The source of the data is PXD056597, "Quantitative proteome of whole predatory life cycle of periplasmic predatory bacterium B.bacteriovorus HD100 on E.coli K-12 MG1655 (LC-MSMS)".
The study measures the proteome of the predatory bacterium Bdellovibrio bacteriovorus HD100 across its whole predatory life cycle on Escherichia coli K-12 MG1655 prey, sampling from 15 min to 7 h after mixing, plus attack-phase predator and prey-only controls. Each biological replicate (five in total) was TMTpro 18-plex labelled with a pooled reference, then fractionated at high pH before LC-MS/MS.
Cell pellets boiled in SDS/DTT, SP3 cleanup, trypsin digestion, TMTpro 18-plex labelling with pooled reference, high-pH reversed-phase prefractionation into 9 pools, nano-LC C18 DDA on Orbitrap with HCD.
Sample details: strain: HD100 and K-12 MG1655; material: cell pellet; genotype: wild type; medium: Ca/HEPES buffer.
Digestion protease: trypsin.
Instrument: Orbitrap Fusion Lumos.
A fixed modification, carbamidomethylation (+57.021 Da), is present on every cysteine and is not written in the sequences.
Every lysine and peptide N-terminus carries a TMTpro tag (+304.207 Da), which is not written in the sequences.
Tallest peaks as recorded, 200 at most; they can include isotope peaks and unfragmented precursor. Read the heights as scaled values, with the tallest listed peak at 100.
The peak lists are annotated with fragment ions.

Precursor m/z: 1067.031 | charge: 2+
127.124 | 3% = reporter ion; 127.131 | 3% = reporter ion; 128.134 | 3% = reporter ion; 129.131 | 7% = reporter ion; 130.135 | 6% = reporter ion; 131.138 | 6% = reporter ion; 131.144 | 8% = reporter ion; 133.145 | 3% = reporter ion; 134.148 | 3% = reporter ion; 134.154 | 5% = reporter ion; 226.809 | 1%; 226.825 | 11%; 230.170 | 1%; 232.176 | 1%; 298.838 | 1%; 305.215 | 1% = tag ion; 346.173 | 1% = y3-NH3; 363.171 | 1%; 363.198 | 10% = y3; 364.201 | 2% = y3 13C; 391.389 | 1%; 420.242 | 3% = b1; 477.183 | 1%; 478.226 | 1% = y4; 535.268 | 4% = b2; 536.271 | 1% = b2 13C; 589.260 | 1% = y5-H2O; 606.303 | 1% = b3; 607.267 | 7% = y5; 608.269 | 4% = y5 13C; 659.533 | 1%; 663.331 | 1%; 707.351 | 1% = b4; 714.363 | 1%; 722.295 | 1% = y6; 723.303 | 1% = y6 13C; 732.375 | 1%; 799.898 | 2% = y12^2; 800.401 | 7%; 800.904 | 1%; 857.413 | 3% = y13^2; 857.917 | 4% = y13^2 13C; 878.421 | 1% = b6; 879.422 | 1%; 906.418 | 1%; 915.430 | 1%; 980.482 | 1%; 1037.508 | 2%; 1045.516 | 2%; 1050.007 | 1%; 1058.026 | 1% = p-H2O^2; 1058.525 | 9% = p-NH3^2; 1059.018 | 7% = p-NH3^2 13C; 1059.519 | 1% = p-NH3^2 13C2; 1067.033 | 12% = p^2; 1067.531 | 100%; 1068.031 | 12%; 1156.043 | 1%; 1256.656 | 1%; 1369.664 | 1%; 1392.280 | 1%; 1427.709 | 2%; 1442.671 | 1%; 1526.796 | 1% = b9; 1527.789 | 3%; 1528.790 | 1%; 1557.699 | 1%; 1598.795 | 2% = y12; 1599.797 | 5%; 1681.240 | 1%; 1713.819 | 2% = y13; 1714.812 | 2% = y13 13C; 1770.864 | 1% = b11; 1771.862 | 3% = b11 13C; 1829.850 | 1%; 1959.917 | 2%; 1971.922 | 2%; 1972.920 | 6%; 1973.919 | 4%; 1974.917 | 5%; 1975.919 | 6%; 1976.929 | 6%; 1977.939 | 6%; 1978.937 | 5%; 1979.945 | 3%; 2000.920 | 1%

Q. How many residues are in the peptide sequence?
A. It has 14 residues.

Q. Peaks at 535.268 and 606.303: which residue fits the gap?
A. The gap comes to 71.035. The residue that fits is alanine (A), residue mass 71.037.

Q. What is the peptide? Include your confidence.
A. DDATGNKTDEDSTR, 0.99

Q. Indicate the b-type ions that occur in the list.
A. b1, b2, b3, b4, b6, b9 and b11.

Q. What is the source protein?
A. Major outer membrane protein (Bd0427, Q6MQN4), residues 299 to 312.

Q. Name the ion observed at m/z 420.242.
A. The signal at m/z 420.242 corresponds to b1, namely the first residue (D), charge 1+.